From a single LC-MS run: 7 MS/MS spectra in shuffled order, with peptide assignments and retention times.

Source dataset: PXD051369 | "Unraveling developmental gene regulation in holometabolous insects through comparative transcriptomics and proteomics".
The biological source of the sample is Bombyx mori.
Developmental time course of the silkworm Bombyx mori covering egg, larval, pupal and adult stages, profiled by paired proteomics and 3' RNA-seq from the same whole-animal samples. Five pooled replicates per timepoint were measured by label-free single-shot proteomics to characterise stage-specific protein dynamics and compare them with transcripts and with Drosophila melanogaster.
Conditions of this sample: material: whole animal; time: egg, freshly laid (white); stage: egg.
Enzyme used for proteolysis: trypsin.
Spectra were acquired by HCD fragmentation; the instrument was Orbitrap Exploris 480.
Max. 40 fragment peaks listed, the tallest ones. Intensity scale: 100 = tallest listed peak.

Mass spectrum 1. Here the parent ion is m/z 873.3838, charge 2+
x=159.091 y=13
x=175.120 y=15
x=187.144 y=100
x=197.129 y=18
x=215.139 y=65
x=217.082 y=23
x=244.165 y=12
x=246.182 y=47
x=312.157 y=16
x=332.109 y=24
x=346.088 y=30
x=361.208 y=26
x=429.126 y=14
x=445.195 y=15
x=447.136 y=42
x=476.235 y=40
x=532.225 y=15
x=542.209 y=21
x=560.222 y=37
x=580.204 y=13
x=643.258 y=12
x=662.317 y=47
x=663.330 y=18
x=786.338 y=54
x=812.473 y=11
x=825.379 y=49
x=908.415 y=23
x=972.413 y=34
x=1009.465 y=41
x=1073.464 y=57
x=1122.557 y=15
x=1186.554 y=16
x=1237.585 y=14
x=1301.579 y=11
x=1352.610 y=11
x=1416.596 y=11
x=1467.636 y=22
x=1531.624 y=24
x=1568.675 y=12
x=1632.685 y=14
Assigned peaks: 246.182: y2, 361.208: y3, 476.235: y4, 662.317: y5, 825.379: y6, 972.413: y7, 1073.464: y8, 1186.554: y9, 1301.579: y10, 1416.596: y11, 1531.624: y12, 1632.685: y13, 215.139: b2, 445.195: b4, 560.222: b5, 908.415: y7-CH4SO, 1009.465: y8-CH4SO, 1352.610: y11-CH4SO, 1467.636: y12-CH4SO, 1568.675: y13-CH4SO, 197.129: b2-H2O, 312.157: b3-H2O, 542.209: b5-H2O, 187.144: a2, 532.225: a5, 217.082: TD internal, 332.109: TDD internal, 346.088: DDD internal, 447.136: TDDD internal, 580.204: YWDD internal, 159.091: imm. W
ID: ITDDDLTM[Oxidation]YWDDVK
Assignment confidence: near certain
Recorded at 98.1 min

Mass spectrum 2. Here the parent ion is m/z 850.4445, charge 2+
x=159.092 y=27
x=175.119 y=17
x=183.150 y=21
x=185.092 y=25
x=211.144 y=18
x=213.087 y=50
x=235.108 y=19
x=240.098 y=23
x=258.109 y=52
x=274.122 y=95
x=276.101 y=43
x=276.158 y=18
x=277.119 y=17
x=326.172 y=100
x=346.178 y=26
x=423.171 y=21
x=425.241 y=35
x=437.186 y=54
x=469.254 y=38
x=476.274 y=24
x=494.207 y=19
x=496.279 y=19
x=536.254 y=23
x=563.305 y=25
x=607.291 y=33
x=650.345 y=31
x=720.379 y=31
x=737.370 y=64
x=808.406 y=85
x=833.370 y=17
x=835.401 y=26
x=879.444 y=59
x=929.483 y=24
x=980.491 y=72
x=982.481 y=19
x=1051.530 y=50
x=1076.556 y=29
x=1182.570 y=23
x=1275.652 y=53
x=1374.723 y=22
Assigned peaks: 469.254: y4, 929.483: y8, 1076.556: y9, 1275.652: y11, 1374.723: y12, 213.087: b2, 326.172: b3, 425.241: b4, 496.279: b5, 185.092: a2
ID: DPIVAQFAEFLHQGK
Assignment confidence: near certain
Likely co-fragmented peptide: LC[Carbamidomethyl]YVALDFEQEMATAASSSSLEK [z=3] - 274.122: b2, 276.158: y2, 437.186: b3, 476.274: y4, 536.254: b4, 563.305: y5, 607.291: b5, 720.379: b6, 737.370: y7, 808.406: y8, 835.401: b7, 879.444: y9, 980.491: y10, 1051.530: y11, 1182.570: y12
Recorded at 110.9 min

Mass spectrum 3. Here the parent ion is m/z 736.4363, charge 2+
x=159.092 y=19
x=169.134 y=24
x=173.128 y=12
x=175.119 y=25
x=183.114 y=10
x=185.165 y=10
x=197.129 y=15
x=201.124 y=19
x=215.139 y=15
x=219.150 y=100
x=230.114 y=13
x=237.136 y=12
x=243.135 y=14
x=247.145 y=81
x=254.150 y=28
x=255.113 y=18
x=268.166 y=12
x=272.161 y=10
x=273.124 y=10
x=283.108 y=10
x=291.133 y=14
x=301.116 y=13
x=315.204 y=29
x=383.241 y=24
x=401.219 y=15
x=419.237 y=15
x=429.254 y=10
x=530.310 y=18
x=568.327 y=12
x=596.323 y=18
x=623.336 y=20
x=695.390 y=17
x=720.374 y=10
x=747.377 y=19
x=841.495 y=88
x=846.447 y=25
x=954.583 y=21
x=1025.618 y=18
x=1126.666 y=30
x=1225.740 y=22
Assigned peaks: 383.241: y3, 530.310: y4, 841.495: y7, 954.583: y8, 1025.618: y9, 1126.666: y10, 1225.740: y11, 247.145: b2, 429.254: b4-H2O, 219.150: a2, 173.128: VT-CO internal, 183.114: VT-H2O internal, 197.129: TI-H2O internal, 201.124: VT internal, 215.139: TI internal, 237.136: HV internal, 254.150: VTA-H2O internal, 272.161: VTA internal, 596.323: PTIFH internal, 695.390: PTIFHV internal
ID: FVVTALPTIFHVK
Assignment confidence: near certain
Recorded at 107.8 min

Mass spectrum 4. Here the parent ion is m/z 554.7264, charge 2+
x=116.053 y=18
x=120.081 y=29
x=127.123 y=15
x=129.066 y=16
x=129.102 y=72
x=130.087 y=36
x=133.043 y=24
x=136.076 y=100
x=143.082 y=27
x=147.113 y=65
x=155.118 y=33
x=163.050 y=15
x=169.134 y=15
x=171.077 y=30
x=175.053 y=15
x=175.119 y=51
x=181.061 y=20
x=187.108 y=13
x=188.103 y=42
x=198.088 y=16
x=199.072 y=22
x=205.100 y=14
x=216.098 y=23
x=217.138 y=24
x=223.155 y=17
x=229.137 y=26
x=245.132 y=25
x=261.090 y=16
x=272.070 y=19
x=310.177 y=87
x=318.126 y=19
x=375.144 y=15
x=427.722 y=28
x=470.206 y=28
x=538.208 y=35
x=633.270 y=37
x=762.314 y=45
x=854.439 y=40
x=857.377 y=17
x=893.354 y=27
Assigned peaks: 147.113: y1, 310.177: y2, 470.206: y3, 633.270: y4, 762.314: y5, 893.354: y6, 216.098: b2, 129.102: y1-H2O, 130.087: y1-NH3, 198.088: b2-H2O, 199.072: b2-NH3, 188.103: a2, 261.090: ME internal, 133.043: imm. C(cam), 136.076: imm. Y
ID: NTMEYC[Carbamidomethyl]YK
Assignment confidence: near certain
Recorded at 48.0 min

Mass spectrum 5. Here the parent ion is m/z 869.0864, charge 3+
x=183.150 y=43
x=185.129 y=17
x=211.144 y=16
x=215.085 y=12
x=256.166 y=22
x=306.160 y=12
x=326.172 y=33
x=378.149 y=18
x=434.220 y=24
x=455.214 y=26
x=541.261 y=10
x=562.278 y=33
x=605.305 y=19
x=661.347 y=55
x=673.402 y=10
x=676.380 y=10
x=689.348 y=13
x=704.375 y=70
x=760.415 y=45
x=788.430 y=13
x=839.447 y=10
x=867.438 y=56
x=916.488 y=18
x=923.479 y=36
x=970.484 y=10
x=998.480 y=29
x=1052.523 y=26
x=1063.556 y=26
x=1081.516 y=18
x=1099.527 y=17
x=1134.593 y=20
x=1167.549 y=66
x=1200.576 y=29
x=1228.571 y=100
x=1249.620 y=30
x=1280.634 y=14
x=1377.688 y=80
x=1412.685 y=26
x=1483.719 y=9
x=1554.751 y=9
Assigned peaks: 306.160: y2, 434.220: y3, 562.278: y4, 661.347: y5, 760.415: y6, 923.479: y7, 1052.523: y8, 1167.549: y9, 1280.634: y10, 1377.688: y11, 689.348: y11^2, 605.305: b5, 704.375: b6, 867.438: b7, 998.480: b8, 1099.527: b9, 1228.571: b10, 1081.516: b9-H2O, 541.261: b9-H2O^2, 676.380: a6, 839.447: a7, 970.484: a8, 1200.576: a10, 183.150: PI-CO internal, 211.144: PI internal, 326.172: PID internal, 455.214: EPID internal
ID: RGYEVVYMTEPIDEYVVQQMR
Assignment confidence: near certain
Likely co-fragmented peptide: LAAAYDAFQDLTGNLR [z=2] - 185.129: b2, 256.166: b3, 673.402: y6, 788.430: y7, 916.488: y8, 1063.556: y9, 1134.593: y10, 1249.620: y11, 1412.685: y12, 1483.719: y13, 1554.751: y14
Recorded at 105.8 min

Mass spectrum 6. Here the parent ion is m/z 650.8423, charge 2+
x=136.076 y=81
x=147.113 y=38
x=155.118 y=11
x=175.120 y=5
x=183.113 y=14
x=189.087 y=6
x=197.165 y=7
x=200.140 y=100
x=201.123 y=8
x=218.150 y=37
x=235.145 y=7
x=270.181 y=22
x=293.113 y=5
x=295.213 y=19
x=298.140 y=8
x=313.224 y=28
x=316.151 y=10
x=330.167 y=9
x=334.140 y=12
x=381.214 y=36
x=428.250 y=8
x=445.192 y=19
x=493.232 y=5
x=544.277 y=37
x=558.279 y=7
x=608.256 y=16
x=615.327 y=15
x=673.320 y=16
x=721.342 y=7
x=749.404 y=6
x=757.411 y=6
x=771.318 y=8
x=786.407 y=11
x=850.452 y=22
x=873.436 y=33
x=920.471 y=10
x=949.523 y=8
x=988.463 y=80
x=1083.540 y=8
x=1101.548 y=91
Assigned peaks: 147.113: y1, 218.150: y2, 381.214: y3, 544.277: y4, 673.320: y5, 786.407: y6, 873.436: y7, 988.463: y8, 1101.548: y9, 615.327: y10^2, 200.140: b2, 313.224: b3, 428.250: b4, 757.411: b7, 920.471: b8, 1083.540: b9, 201.123: y2-NH3, 183.113: b2-NH3, 295.213: b3-H2O, 293.113: EY internal, 298.140: IDS-H2O internal, 316.151: IDS internal, 330.167: SLE internal, 445.192: DSLE internal, 493.232: SLEY internal, 136.076: imm. Y
ID: AKIDSLEYYAK
Assignment confidence: near certain
Recorded at 58.3 min

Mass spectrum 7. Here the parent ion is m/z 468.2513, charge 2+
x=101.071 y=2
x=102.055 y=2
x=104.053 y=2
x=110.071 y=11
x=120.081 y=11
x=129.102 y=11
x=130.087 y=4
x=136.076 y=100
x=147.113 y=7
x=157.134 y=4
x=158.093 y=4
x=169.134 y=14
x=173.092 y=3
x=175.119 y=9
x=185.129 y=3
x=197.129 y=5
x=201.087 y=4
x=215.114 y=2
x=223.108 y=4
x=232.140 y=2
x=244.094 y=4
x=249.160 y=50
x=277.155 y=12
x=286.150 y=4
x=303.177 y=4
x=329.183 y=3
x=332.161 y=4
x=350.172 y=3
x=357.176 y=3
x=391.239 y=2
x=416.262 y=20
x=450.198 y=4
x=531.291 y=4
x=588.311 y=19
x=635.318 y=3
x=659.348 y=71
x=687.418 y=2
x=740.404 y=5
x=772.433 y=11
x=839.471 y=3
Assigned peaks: 175.119: y1, 232.140: y2, 303.177: y3, 416.262: y4, 531.291: y5, 588.311: y6, 659.348: y7, 772.433: y8, 277.155: b2, 158.093: y1-NH3, 215.114: y2-NH3, 286.150: y3-NH3, 249.160: a2, 157.134: LA-CO internal, 185.129: LA internal, 244.094: AGD internal, 357.176: LAGD internal, 136.076: imm. Y
ID: YLAGDIAGR
Assignment confidence: near certain
Recorded at 51.6 min